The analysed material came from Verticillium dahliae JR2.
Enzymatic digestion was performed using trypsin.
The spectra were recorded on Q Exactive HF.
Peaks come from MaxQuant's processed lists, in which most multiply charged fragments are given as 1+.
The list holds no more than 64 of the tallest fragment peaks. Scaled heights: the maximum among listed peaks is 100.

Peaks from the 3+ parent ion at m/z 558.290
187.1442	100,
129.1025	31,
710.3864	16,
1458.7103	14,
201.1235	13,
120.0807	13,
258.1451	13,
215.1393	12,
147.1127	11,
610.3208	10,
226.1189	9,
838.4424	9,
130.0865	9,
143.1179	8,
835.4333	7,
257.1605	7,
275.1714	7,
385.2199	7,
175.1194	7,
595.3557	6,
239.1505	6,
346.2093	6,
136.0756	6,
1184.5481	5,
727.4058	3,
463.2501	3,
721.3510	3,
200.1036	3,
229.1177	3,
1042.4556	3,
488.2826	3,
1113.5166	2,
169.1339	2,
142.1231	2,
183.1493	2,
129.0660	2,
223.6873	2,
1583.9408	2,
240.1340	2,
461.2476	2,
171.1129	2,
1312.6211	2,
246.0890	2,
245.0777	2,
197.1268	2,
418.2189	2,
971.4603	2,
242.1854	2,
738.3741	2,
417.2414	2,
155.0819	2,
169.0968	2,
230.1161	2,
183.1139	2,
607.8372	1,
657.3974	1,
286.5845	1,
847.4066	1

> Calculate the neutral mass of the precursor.
The m/z less the proton mass (1.00728), all multiplied by 3, is 1671.848 Da.

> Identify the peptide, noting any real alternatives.
DLRPLDQPQFSTQK
P(correct): 90%
Competing matches: none close

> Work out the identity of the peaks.
120.0807 is immonium F | 129.1025 is y1-18 | 130.0865 is y1-17 | 147.1127 is y1 | 201.1235 is a2 | 229.1177 is b2 | 257.1605 is y2-18 | 258.1451 is y2-17 | 275.1714 is y2 | 385.2199 is b3 | 418.2189 is y7^2 | 463.2501 is y4 | 595.3557 is b5 | 610.3208 is y5 | 710.3864 is b6 | 721.3510 is y6-17 | 738.3741 is y6 | 835.4333 is y7 | 838.4424 is b7

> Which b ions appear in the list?
b2, b3, b5, b6 and b7.

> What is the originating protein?
Probable endonuclease LCL3 (BJF96_g5256, A0AA45ALV3), residues 745 to 758 (other genes whose proteins hold it: 1).